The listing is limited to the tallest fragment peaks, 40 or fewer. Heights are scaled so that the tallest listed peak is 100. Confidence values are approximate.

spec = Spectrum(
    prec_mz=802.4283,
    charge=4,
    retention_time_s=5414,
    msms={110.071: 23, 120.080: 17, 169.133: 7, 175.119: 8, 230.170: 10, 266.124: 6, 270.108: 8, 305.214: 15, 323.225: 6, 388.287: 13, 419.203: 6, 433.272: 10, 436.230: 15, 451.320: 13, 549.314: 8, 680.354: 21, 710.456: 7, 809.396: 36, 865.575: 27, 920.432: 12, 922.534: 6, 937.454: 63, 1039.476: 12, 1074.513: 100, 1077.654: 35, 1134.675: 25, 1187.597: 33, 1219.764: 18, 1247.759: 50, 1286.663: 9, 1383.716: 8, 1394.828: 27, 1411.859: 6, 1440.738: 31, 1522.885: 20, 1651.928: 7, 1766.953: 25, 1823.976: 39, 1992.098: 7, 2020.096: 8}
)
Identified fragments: y1 +R (175.119), y4 +GGF (436.230), y5 +I (549.314), y6 +M (680.354), y7 +E (809.396), y8 +Q (937.454), y9 +H (1074.513), y10 +I (1187.597), y11 +V (1286.663), y12 +P (1383.716), y13 +G (1440.738), b1 +(+304.21)-Q (433.272), b2 +K(+304.21) (865.575), b4 +PD (1077.654), b5 +G (1134.675), b6 +I (1247.759), b7 +F (1394.828), b8 +Q (1522.885), b9 +E (1651.928), b10 +D (1766.953), b11 +G (1823.976), b13 +PV (2020.096), y4-NH3 (419.203), y8-NH3 (920.432), a6 (1219.764), a13 (1992.098), int(HQ) (266.124), int(PDG) (270.108), immonium H (110.071), immonium F (120.080), cleaved tag (305.214)
Ranked matches:
1) (+304.21)-QK(+304.21)PDGIFQEDGPVIHQEMIGGFR (0.99)
Modifications: a TMTpro tag on the N-terminus and a TMTpro tag on K2
Molecular formula: C131[13C]14H226N34[15N]4O41S
Calculated monoisotopic mass: 3205.6839 Da
Cleavages seen: 19 of 22
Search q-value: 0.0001
Protein: Complement C3 (C3, Q2UVX4)
Species: Bos taurus
Stretches of unproven order: P3-D4, G20-F22

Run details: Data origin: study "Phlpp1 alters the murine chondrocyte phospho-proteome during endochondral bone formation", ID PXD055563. The biological material was derived from Mus musculus. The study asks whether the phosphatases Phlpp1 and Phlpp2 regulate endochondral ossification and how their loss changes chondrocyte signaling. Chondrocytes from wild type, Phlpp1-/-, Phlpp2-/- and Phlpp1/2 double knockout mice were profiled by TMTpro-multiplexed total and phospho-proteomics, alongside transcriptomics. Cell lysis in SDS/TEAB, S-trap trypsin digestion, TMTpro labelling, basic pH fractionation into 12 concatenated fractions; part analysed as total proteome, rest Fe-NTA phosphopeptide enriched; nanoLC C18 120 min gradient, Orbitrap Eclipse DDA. Sample details: material: chondrocytes; extract: total protein (unenriched); fraction: 04. enzyme=trypsin.